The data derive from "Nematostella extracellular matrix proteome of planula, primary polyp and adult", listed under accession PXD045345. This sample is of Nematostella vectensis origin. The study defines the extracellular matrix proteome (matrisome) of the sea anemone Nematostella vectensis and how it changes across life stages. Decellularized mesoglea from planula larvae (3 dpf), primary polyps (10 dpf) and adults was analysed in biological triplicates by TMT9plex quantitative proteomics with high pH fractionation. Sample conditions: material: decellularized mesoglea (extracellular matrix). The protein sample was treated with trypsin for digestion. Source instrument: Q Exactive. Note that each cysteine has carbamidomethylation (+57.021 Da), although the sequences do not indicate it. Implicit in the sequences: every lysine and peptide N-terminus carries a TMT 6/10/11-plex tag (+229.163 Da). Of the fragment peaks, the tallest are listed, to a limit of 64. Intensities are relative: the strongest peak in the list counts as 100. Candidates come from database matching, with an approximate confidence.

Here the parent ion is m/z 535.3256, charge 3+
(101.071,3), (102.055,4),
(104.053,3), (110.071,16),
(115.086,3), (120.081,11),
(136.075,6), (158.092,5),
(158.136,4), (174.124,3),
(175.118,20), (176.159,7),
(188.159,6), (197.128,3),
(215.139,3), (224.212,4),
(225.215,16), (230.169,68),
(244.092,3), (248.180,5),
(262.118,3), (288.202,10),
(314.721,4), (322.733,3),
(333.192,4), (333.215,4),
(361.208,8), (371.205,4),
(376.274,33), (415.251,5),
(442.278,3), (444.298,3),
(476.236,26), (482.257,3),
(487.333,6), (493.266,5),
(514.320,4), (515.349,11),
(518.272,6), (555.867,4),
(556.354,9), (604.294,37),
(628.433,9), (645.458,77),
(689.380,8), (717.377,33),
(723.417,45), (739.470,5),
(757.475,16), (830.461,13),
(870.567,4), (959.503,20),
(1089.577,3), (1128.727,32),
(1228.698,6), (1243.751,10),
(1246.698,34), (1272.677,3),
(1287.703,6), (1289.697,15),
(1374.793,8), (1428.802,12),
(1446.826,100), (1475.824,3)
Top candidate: MDQLIEIRK, 99%
PTMs: only the fixed ones | Monoisotopic mass: 1602.9533 Da | Precursor mass error: +1.0 ppm | Bonds covered: 7 of 8 | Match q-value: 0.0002 | Organism: Nematostella vectensis
Explained peaks:
ion	m/z
y1	376.274
y3	645.458
y5++	444.298
y7	1128.727
y8	1243.751
b1	361.208
b2	476.236
b3	604.294
b4	717.377
b5	830.461
b6	959.503
b8	1228.698
y2-NH3	515.349
y3-NH3	628.433
y3-NH3++	314.721
y4-NH3	757.475
y7-H2O++	555.867
y7-NH3++	556.354
a1	333.215
a4	689.380
int. DQ	244.092
imm. Q	101.071
imm. E	102.055
imm. M	104.053
tag ion	230.169